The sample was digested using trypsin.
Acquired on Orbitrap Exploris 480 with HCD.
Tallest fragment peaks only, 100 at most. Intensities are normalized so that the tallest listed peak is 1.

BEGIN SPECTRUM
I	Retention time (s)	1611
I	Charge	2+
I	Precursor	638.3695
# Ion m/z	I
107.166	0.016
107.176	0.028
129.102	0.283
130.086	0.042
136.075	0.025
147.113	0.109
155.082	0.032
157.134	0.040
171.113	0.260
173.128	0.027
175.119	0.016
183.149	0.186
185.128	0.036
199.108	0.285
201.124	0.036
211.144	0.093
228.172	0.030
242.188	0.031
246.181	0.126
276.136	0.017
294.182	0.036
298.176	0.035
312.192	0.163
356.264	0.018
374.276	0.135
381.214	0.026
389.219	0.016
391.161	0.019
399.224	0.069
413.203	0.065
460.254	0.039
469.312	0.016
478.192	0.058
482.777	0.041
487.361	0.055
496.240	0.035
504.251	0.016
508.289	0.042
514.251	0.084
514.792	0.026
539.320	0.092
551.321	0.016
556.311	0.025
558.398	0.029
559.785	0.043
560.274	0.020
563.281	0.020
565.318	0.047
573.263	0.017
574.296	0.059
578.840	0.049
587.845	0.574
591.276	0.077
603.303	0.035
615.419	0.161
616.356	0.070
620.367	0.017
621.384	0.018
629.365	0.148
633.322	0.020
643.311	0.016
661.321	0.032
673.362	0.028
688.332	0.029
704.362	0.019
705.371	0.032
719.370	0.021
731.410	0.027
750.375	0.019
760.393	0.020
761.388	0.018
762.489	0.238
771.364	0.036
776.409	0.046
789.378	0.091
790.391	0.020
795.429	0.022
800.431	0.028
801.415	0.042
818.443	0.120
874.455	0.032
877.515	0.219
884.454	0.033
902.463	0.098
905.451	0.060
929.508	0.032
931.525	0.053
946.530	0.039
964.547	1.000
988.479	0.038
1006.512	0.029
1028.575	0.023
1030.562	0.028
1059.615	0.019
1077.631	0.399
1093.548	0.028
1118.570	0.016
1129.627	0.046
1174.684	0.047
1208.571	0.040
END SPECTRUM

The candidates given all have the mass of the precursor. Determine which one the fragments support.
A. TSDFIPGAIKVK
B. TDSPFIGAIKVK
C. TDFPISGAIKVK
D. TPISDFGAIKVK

Answer: D
Matched b and y ions: 14 for A, 14 for B, 15 for C and 24 for D.

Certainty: 99%
Peak labels: 147.113 (y(1)); 246.181 (y(2)); 374.276 (y(3)); 487.361 (y(4)); 558.398 (y(5)); 615.419 (y(6)); 762.489 (y(7)); 877.515 (y(8)); 964.547 (y(9)); 482.777 (y(9) 2+); 1077.631 (y(10)); 539.320 (y(10) 2+); 1174.684 (y(11)); 587.845 (y(11) 2+); 199.108 (b(2)); 312.192 (b(3)); 399.224 (b(4)); 514.251 (b(5)); 661.321 (b(6)); 789.378 (b(8)); 902.463 (b(9)); 1030.562 (b(10)); 1129.627 (b(11)); 565.318 (b(11) 2+); 129.102 (y(1)-H2O); 130.086 (y(1)-NH3); 228.172 (y(2)-H2O); 356.264 (y(3)-H2O); 946.530 (y(9)-H2O); 1059.615 (y(10)-H2O); 578.840 (y(11)-H2O 2+); 294.182 (b(3)-H2O); 381.214 (b(4)-H2O); 496.240 (b(5)-H2O); 643.311 (b(6)-H2O); 771.364 (b(8)-H2O); 884.454 (b(9)-H2O); 556.311 (b(11)-H2O 2+); 171.113 (a(2)); 633.322 (a(6)); 761.388 (a(8)); 629.365 (precursor-H2O 2+); 157.134 (int. AI-CO); 173.128 (int. IS-CO); 183.149 (int. PI-CO); 185.128 (int. AI); 201.124 (int. IS); 211.144 (int. PI); 242.188 (int. IK); 276.136 (int. FGA); 298.176 (int. PIS); 389.219 (int. FGAI); 391.161 (int. DFGA); 413.203 (int. PISD); 560.274 (int. PISDF)